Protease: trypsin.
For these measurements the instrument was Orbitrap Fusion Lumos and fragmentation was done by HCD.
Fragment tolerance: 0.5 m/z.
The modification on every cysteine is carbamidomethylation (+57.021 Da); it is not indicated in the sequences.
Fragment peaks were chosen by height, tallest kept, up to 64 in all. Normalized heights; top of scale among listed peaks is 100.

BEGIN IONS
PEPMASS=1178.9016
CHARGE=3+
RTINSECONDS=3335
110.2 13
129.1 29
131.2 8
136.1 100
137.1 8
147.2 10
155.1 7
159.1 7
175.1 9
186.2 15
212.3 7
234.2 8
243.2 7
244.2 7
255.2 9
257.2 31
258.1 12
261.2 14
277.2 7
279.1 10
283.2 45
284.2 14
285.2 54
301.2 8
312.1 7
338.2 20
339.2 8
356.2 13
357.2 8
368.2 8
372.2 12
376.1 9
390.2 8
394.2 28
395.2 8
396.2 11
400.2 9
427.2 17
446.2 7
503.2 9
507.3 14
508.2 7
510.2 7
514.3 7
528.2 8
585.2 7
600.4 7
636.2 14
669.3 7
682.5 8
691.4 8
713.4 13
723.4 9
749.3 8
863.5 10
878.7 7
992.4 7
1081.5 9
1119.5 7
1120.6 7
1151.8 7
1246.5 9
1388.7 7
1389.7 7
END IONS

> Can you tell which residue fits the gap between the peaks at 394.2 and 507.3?
Difference 113.1, in line with leucine or isoleucine (L/I) (residue mass 113.1).

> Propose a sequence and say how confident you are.
HFAATGKPLFSSHM(ox)IDLSEESLQENIEICSK, 0.99

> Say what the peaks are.
129.1 y1-H2O
147.2 y1
234.2 y2
257.2 a2
285.2 b2
338.2 b3-H2O
356.2 b3
376.1 y3-H2O
394.2 y3
395.2 y3 isotope
427.2 b4
507.3 y4
510.2 b5-H2O
528.2 b5
585.2 b6
636.2 y5
691.4 b13^2
713.4 b7
749.3 y6
863.5 y7
992.4 y8
1151.8 b21^2

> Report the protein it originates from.
Fructose-bisphosphate aldolase class 2 (fbaA, P0AB72), residues 130 to 160.

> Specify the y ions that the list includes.
y1, y2, y3, y4, y5, y6, y7 and y8.

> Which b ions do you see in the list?
b2, b3, b4, b5, b6, b7, b13 and b21.

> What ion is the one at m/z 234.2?
The peak at m/z 234.2 is y2: the last 2 residues (SK), charge 1+.